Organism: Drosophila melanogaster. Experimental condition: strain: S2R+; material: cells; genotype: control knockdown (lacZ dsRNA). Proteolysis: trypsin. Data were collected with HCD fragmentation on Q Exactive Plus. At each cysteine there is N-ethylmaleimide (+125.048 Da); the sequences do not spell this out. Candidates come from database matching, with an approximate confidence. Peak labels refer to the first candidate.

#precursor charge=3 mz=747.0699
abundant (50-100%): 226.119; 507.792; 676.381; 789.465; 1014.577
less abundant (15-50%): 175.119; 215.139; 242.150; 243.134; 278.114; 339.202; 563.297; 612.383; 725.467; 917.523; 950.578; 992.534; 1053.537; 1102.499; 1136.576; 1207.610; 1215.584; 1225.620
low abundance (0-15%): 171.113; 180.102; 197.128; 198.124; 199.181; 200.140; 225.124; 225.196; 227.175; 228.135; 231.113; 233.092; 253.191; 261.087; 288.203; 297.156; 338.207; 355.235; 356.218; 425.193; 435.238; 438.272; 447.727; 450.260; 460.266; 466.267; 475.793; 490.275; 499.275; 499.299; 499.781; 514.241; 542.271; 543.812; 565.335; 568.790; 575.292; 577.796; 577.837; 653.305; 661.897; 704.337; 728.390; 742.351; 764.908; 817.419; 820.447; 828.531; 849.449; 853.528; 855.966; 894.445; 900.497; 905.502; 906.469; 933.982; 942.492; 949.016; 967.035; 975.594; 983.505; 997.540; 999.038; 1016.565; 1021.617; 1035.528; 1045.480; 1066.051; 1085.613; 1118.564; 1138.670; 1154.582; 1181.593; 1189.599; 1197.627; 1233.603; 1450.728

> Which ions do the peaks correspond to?
y1 at 175.119, PQ-CO internal at 198.124, LL-CO internal at 199.181, QV-CO internal at 200.140, a2 at 215.139, b2-H2O at 225.124, PQ internal at 226.119, LL internal at 227.175, QV internal at 228.135, LQ internal at 242.150, b2 at 243.134, y2 at 288.203, APQ internal at 297.156, b3-H2O at 338.207, PQL internal at 339.202, LLQ internal at 355.235, b3 at 356.218, y3 at 435.238, b4-H2O at 466.267, y8-CH4SO^2 at 475.793, y8-NH3^2 at 499.275, y4-CH4SO at 499.299, y8-NH3^2 13C at 499.781, y8^2 at 507.792, y4 at 563.297, b5-H2O at 565.335, b10-H2O^2 at 568.790, b10^2 at 577.796, y5-CH4SO at 612.383, y5 at 676.381, y6-CH4SO at 725.467, y6 at 789.465, b7 at 849.449, y7-CH4SO at 853.528, y7-NH3 at 900.497, b8 at 906.469, y7 at 917.523, y16-NH3^2 at 933.982, y16^2 at 942.492, y8-CH4SO at 950.578, y17-CH4SO^2 at 967.035, y17^2 at 999.038, y8 at 1014.577, y9-CH4SO at 1021.617, b9-H2O at 1035.528, b9 at 1053.537, y9 at 1085.613, b10-H2O at 1136.576, b10 at 1154.582, a11 at 1197.627, b11-H2O at 1207.610, b11 at 1225.620, b13 at 1450.728

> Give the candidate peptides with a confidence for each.
ELLQVEHGFTAPQLLQM[Oxidation]LR (almost certain, 99%)

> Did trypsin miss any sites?
Zero missed sites.

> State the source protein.
MIP04818p (CG14786-RA, C3KGM3), residues 309 to 327; it is shared, with other genes numbering 1.

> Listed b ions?
b2, b3, b7, b8, b9, b10, b11 and b13.

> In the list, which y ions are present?
y1, y2, y3, y4, y5, y6, y7, y8, y9, y16 and y17.